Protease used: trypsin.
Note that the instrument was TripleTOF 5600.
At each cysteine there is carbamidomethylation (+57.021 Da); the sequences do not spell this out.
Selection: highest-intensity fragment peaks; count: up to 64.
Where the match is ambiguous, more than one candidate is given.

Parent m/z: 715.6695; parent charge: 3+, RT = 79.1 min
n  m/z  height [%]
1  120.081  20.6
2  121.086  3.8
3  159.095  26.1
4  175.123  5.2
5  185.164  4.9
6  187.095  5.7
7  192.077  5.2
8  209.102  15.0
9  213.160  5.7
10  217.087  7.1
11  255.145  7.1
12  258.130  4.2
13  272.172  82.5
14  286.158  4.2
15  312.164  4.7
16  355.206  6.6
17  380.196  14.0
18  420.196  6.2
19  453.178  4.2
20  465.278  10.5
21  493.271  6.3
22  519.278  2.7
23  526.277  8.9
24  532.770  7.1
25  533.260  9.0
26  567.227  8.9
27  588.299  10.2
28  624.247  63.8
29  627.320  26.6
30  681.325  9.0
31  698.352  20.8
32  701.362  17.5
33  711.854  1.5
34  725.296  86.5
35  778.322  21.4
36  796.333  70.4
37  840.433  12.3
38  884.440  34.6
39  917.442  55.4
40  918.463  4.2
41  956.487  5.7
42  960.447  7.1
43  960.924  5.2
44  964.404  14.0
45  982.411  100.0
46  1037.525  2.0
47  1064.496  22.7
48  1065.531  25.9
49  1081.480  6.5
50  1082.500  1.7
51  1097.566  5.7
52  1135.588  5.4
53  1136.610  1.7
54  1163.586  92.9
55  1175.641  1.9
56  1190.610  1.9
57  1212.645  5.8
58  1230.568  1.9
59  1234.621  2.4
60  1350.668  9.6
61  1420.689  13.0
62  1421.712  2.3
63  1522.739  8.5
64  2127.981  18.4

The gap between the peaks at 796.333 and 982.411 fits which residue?
They sit 186.078 apart, and that matches tryptophan (W) (residue mass 186.079).

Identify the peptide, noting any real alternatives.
{"AHPGGPALSEFVWATGNT(+79.97)PR": "99%"}

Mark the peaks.
120.081 -> immonium F | 121.086 -> immonium F M+1 | 209.102 -> b2 | 255.145 -> y2-NH3 | 272.172 -> y2 | 355.206 -> y3-H3PO4 | 420.196 -> b5 | 453.178 -> y3 | 526.277 -> y5-H3PO4 | 532.770 -> b11++ | 567.227 -> y4 | 588.299 -> b7 | 624.247 -> y5 | 627.320 -> y6-H3PO4 | 698.352 -> y7-H3PO4 | 701.362 -> b8 | 725.296 -> y6 | 778.322 -> y7-H2O | 796.333 -> y7 | 884.440 -> y8-H3PO4 | 917.442 -> b10 | 960.447 -> y18-NH3++ | 964.404 -> y8-H2O | 982.411 -> y8 | 1064.496 -> b11 | 1081.480 -> y9 | 1135.588 -> a12 | 1163.586 -> b12 | 1420.689 -> b14

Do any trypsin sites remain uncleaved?
Missed sites: 0.

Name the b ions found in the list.
b2, b5, b7, b8, b10, b11, b12 and b14.

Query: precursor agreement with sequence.
Compared with the calculated m/z (715.6686), the error amounts to +1.2 ppm.

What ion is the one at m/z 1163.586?
m/z 1163.586 is labelled b12, which refers to the first 12 residues (AHPGGPALSEFV), charge 1+.